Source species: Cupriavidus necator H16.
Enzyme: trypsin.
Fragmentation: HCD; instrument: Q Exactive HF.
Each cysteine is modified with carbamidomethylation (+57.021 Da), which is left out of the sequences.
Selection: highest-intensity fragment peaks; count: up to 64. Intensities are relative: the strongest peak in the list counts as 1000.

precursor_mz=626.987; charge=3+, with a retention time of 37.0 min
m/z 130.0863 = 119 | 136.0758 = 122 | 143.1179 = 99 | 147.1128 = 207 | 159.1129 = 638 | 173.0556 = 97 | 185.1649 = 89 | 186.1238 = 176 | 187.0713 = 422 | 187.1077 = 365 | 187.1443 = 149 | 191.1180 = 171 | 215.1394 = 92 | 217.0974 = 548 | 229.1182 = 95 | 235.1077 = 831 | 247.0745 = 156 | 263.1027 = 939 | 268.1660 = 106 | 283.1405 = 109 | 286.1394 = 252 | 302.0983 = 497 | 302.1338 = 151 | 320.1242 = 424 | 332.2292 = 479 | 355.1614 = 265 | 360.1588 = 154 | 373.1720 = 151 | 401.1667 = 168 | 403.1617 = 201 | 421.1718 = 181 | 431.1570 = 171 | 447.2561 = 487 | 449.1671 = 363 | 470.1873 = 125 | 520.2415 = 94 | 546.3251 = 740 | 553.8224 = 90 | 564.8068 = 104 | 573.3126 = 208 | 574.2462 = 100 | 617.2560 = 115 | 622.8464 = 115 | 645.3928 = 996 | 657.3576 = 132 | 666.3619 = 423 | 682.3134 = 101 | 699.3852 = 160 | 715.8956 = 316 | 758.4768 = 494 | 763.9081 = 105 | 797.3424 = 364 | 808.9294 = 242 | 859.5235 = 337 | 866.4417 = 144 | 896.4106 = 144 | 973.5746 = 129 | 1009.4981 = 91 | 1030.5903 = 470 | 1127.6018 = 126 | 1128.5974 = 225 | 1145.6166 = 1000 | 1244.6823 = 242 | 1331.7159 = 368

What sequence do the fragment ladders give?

The 3+ precursor at m/z 626.987 corresponds to a neutral mass of 1877.939 Da.

Stepping through the y ions from the C-terminus, beginning from water plus a proton (19.018):
y1 147.1128: +128.0950 = K
y3 332.2292: +185.1164 = a gap that fits G + K (order open)
y4 447.2561: +115.0269 = a mass that would fit D
y5 546.3251: +99.0690 = V
y6 645.3928: +99.0677 = V
y7 758.4768: +113.0840 = L/I
y8 859.5235: +101.0467 = T
y9 973.5746: +114.0511 = N
y10 1030.5903: +57.0157 = G
y11 1145.6166: +115.0263 = D
y12 1244.6823: +99.0657 = V
y13 1331.7159: +87.0336 = S
Gap from the last y ion to MH+: 547.23 = unidentified residues

b series, N-terminal residue first, counted from a proton (1.007):
b2 263.1027: +262.0954 = a gap that fits D + F, or M + M (order open)
b3 320.1242: +57.0215 = G
b4 449.1671: +129.0429 = E

From b 449.1671, y 1331.7159 and the neutral mass: 99.07 = V

That gives [gap 262.0954]GEVSVDGNTLVV[gap 115.0269][gap 185.1164]K; these steps do not settle the rest. Read L as L or I.

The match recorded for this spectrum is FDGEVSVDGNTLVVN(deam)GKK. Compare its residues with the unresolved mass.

The gap of 262.0954 is FD, calculated 262.095.
The gap of 115.0269 is N(deam), calculated 115.027.
The gap of 185.1164 is GK, calculated 185.116.
Whole peptide: calculated 1877.937 Da, measured 1877.939.

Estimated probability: 99%
Labelled peaks: 1145.6166 y11 | 645.3928 y6 | 263.1027 b2 | 235.1077 a2 | 546.3251 y5 | 159.1129 internal VS-CO | 302.0983 internal DGE | 758.4768 y7 | 447.2561 y4 | 332.2292 y3 | 1030.5903 y10 | 320.1242 b3 | 666.3619 y13²⁺ | 187.0713 internal GE | 1331.7159 y13 | 187.1077 internal VS | 449.1671 b4 | 859.5235 y8 | 715.8956 y14²⁺ | 286.1394 internal GEV | 1244.6823 y12 | 808.9294 y16²⁺ | 1128.5974 y11-NH3 | 573.3126 y11²⁺ | 147.1128 y1 | 421.1718 a4 | 186.1238 internal GK | 431.1570 b4-H2O | 401.1667 internal DGEV | 373.1720 internal GEVS | 302.1338 internal SVD | 187.1443 internal TL-CO | 866.4417 y17²⁺ | 657.3576 y13-H2O²⁺ | 973.5746 y9 | 1127.6018 y11-H2O | 130.0863 y1-NH3 | 617.2560 b6-H2O | 622.8464 y12²⁺ | 173.0556 internal DG | 229.1182 internal EV | 215.1394 internal TL